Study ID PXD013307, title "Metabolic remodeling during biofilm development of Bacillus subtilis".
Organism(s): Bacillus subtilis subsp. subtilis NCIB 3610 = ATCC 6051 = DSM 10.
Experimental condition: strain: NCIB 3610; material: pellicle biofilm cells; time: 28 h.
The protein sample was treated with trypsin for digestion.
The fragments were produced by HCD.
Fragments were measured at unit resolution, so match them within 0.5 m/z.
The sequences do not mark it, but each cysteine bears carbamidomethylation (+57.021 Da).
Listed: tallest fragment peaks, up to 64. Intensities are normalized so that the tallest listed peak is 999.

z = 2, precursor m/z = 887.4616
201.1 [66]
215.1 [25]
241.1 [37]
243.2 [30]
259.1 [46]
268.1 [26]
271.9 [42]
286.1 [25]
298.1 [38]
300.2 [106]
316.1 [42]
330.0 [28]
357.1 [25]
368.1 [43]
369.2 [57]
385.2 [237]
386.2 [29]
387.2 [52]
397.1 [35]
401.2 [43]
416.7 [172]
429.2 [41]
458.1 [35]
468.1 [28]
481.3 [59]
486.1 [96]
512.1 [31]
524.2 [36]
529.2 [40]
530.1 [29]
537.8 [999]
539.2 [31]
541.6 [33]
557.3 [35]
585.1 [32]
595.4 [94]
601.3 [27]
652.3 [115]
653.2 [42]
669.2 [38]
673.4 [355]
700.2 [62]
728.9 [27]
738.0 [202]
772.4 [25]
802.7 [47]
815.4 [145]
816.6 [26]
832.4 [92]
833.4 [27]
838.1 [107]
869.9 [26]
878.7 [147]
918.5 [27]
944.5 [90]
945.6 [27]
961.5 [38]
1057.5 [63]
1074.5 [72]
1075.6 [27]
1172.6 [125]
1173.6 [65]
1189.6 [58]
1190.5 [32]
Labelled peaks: 385.2 is y3 +PLR, 669.2 is y6 +GAR, 832.4 is y7 +Y, 961.5 is y8 +E, 1074.5 is y9 +L, 537.8 is y9^2, 1189.6 is y10 +D, 673.4 is y12^2 +GV, 738.0 is y13^2 +E, 838.1 is y15^2 +AE, 300.2 is b3 +VAE, 429.2 is b4 +E, 486.1 is b5 +G, 585.1 is b6 +V, 700.2 is b7 +D, 368.1 is y3-17, 524.2 is y4-17, 652.3 is y6-17, 815.4 is y7-17, 944.5 is y8-17, 1057.5 is y9-17, 1172.6 is y10-17, 468.1 is b5-18, 401.2 is a4, 458.1 is a5, 557.3 is a6, 595.4 is y10^2 or y5-17, 878.7 is precursor-18^2, 386.2 is y3 M+1, 653.2 is y6-17 M+1, 816.6 is y7-17 M+1, 833.4 is y7 M+1, 945.6 is y8-17 M+1, 1075.6 is y9 M+1, 1173.6 is y10-17 M+1, 1190.5 is y10 M+1
Best match: VAEEGVDLEYGARPLR 0.99
Mods: none
Theoretical neutral mass: 1772.9057 Da
Mass error: +1.7 ppm
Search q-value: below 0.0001
Protein: Negative regulator of genetic competence ClpC/MecB (clpC, P37571)
Taxon: Bacillus subtilis
Neutral mass: 1772.909 Da
Order not fixed by the main ion series: A2-E3, G11-R13, P14-R16